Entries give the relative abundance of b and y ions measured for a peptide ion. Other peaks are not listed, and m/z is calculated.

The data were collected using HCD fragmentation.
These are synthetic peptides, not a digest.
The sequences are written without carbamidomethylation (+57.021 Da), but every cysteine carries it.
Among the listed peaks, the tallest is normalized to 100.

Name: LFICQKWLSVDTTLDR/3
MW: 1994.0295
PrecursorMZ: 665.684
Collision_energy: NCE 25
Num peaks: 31
175.119 11 y1
261.160 100 b2
290.146 4 y2
303.166 4 y5++
374.244 20 b3
403.230 9 y3
410.214 3 y7++
488.757 16 b7++
504.278 18 y4
510.272 3 y9++
534.274 5 b4
545.299 15 b8++
588.815 10 b9++
603.312 4 y10++
605.325 33 y5
638.350 10 b10++
662.333 10 b5
667.359 11 y11++
695.863 9 b11++
720.352 80 y6
731.388 13 y12++
790.428 8 b6
811.404 69 y13++
819.421 30 y7
906.453 58 y8
941.480 23 y15++
976.507 15 b7
1019.537 12 y9
1089.591 8 b8
1176.623 4 b9
1205.616 4 y10

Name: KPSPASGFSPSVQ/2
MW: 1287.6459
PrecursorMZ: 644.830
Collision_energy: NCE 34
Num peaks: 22
147.076 100 y1
226.155 8 b2
246.145 29 y2
313.187 6 b3
333.177 2 y3
386.703 1 b8++
410.240 1 b4
430.230 26 y4
478.745 3 b10++
481.277 4 b5
517.262 3 y5
522.261 2 b11++
568.309 3 b6
571.796 1 b12++
625.330 4 b7
772.399 16 b8
859.431 34 b9
879.421 1 y9
956.484 1 b10
976.473 1 y10
1043.516 22 b11
1142.584 18 b12

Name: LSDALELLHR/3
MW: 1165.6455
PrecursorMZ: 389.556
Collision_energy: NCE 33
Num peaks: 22
156.593 6 y2++
175.119 84 y1
201.123 19 b2
213.135 4 y3++
269.677 7 y4++
312.178 68 y2
316.150 8 b3
334.198 7 y5++
387.187 13 b4
390.740 16 y6++
425.262 71 y3
426.259 22 y7++
483.772 4 y8++
500.271 1 b5
527.288 3 y9++
538.346 83 y4
629.314 2 b6
667.389 100 y5
742.398 1 b7
780.473 34 y6
851.510 17 y7
966.537 2 y8

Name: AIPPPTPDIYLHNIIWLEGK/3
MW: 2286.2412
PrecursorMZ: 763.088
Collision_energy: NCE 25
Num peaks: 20
147.113 3 y1
185.128 25 b2
204.134 25 y2
282.181 8 b3
333.177 4 y3
446.261 3 y4
555.309 16 y9++
611.851 4 y10++
632.340 12 y5
693.382 3 y11++
745.424 14 y6
749.924 27 y12++
855.964 26 y14++
858.508 9 y7
906.488 6 y15++
955.015 74 y16++
972.551 19 y8
1003.541 82 y17++
1052.067 100 y18++
1109.610 10 y9

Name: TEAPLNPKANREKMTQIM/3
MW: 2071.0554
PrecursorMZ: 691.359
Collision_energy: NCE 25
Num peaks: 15
150.058 6 y1
231.098 70 b2
263.142 7 y2
302.135 24 b3
723.881 14 y12++
780.903 7 y13++
790.914 3 b14++
837.445 7 y14++
841.438 3 b15++
885.971 100 y15++
905.467 12 b16++
921.490 87 y16++
922.499 21 b9
962.009 5 b17++
986.011 6 y17++

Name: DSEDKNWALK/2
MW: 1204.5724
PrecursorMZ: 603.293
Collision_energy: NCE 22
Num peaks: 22
147.113 32 y1
203.066 8 b2
260.197 19 y2
331.234 8 y3
332.109 5 b3
380.229 2 y6++
437.743 10 y7++
438.180 1 b7++
447.136 10 b4
473.699 6 b8++
502.264 23 y8++
517.313 4 y4
530.241 2 b9++
545.780 100 y9++
575.231 2 b5
631.356 13 y5
759.451 11 y6
874.478 13 y7
875.353 2 b7
946.390 12 b8
1003.521 5 y8
1059.474 14 b9

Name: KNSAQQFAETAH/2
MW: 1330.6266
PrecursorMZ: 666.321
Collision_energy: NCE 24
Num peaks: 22
156.077 100 y1
227.114 18 y2
243.145 9 b2
328.162 18 y3
329.169 2 b6++
330.177 3 b3
401.214 4 b4
457.204 9 y4
528.241 13 y5
529.273 5 b5
602.273 9 y11++
675.310 16 y6
803.368 11 y7
804.400 8 b7
875.437 7 b8
931.427 8 y8
1002.464 6 y9
1004.480 13 b9
1089.496 14 y10
1105.527 11 b10
1176.564 42 b11
1203.539 20 y11

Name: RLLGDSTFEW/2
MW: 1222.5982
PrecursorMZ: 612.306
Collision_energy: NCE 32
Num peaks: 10
205.097 65 y1
270.192 2 b2
334.140 6 y2
383.277 4 b3
440.298 2 b4
555.325 28 b5
642.357 8 b6
743.405 49 b7
890.473 66 b8
1019.516 100 b9

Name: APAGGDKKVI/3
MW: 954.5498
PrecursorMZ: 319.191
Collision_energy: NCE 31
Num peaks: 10
132.102 82 y1
169.097 100 b2
231.170 36 y2
330.208 21 y6++
358.719 100 y7++
359.265 39 y3
394.237 44 y8++
487.360 30 y4
716.430 27 y7
787.467 30 y8

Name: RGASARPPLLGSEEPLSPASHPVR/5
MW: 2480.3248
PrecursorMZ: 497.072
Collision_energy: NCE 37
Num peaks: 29
175.119 26 y1
186.124 5 y3++
254.653 5 y4++
255.145 4 y7+++
274.187 5 y2
298.169 29 y5++
300.172 3 b6++
333.688 8 y6++
348.699 5 b7++
354.201 18 y10+++
371.240 67 y3
382.214 73 y7++
425.730 55 y8++
453.767 45 b9++
482.272 8 y9++
508.299 26 y4
510.309 26 b10++
530.799 19 y10++
538.820 49 b11++
582.336 47 b12++
595.320 37 y11++
595.331 37 y5
599.337 6 b6
646.857 100 b13++
666.368 37 y6
711.378 58 b14++
763.421 76 y7
850.453 46 y8
963.537 10 y9

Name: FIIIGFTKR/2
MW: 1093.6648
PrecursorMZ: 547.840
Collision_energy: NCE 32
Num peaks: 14
175.119 18 y1
261.160 82 b2
303.214 1 y2
304.679 3 y5++
361.221 11 y6++
374.244 27 b3
404.262 5 y3
417.763 29 y7++
474.305 7 y8++
551.330 11 y4
608.352 95 y5
721.436 83 y6
834.520 100 y7
947.604 2 y8

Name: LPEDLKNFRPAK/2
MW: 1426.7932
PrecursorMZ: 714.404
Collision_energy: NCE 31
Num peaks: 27
147.113 7 y1
211.144 8 b2
218.150 1 y2
315.203 10 y3
340.187 5 b3
430.759 2 y7++
455.214 20 b4
471.304 5 y4
487.301 5 y8++
544.814 10 y9++
557.306 2 b9++
568.298 5 b5
609.336 10 y10++
618.372 8 y5
641.351 5 b11++
657.862 100 y11++
696.393 7 b6
732.415 27 y6
810.436 1 b7
860.510 20 y7
957.504 2 b8
973.594 15 y8
1088.621 12 y9
1113.605 5 b9
1217.664 14 y10
1281.695 1 b11
1314.716 4 y11

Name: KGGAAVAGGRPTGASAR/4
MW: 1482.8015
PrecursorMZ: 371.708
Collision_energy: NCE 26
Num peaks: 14
175.119 3 y1
314.182 4 b4
330.177 1 y7++
333.188 3 y3
334.181 4 y11+++
367.204 3 y12+++
385.219 47 b5
436.738 12 y9++
437.237 3 b16+++
465.249 95 y10++
484.288 27 b6
500.768 100 y11++
550.302 3 y12++
659.347 7 y7

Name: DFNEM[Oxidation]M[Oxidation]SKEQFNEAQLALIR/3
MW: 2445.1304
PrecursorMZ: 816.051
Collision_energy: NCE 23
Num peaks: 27
175.119 55 y1
263.103 21 b2
288.203 27 y2
357.237 11 y6++
377.146 21 b3
401.287 44 y3
472.324 76 y4
506.188 12 b4
514.298 16 y9++
585.408 59 y5
636.747 33 b10++
710.281 36 b11++
713.467 78 y6
767.303 33 b12++
780.431 13 y13++
784.504 100 y7
831.824 91 b13++
867.343 33 b14++
897.464 31 y15++
913.547 40 y8
931.372 25 b15++
970.982 54 y16++
987.914 20 b16++
1027.589 59 y9
1035.503 31 y17++
1092.525 17 y18++
1272.487 15 b10